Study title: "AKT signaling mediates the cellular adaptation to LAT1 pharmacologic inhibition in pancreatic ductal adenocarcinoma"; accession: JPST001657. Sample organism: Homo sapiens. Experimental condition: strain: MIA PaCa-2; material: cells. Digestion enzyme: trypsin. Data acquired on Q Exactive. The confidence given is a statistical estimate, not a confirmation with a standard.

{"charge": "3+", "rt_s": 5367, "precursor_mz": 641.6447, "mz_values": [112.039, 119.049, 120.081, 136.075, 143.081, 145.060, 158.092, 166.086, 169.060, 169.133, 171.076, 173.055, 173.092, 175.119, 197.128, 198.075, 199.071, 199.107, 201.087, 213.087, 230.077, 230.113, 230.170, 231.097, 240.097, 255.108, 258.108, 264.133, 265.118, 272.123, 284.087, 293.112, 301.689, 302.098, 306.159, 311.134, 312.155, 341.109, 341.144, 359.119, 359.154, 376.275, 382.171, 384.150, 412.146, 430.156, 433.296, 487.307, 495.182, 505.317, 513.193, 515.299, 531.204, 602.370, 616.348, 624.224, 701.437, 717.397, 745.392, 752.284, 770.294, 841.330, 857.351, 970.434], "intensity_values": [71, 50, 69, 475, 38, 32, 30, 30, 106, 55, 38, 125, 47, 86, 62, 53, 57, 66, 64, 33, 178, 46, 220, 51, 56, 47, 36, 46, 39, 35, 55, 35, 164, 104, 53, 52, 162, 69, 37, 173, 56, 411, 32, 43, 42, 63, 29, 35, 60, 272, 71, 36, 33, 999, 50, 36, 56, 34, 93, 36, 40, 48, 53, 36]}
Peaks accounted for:
376.275 y1
505.317 y2
602.370 y3
301.689 y3 2+
701.437 y4
302.098 b3
359.119 b4
430.156 b5
531.204 b6
487.307 y2-H2O
169.060 b2-H2O
284.087 b3-H2O
341.109 b4-H2O
412.146 b5-H2O
513.193 b6-H2O
770.294 b8-H2O
841.330 b9-H2O
143.081 internal-AA
145.060 internal-GD-CO
169.133 internal-VP-CO
173.055 internal-GD
173.092 internal-AT
197.128 internal-VP
201.087 internal-AE
213.087 internal-TE-H2O
230.077 internal-GDG
230.113 internal-GAT
231.097 internal-TE
240.097 internal-EQ-H2O
258.108 internal-EQ
265.118 internal-EY-CO
272.123 internal-AAE
293.112 internal-EY
341.144 internal-TEQ-H2O
359.154 internal-TEQ
136.075 Y immonium
230.170 cleaved tag
Proposed sequence: [Acetyl]-SGDGATEQAAEYVPEK[TMT6plex] 99%
Mods: acetylation on the N-terminus and a TMT 6/10/11-plex tag on K16
Molecular formula: C79[13C]4H128N19[15N]O32
Calculated monoisotopic mass: 1921.9108 Da
Precursor error: +0.8 ppm
Intensity explained: 76%
Source protein: Cleavage stimulation factor subunit 3 (CSTF3, Q12996)
Protein's organism: Homo sapiens
Stretches of unproven order: S1-D3, E7-Y12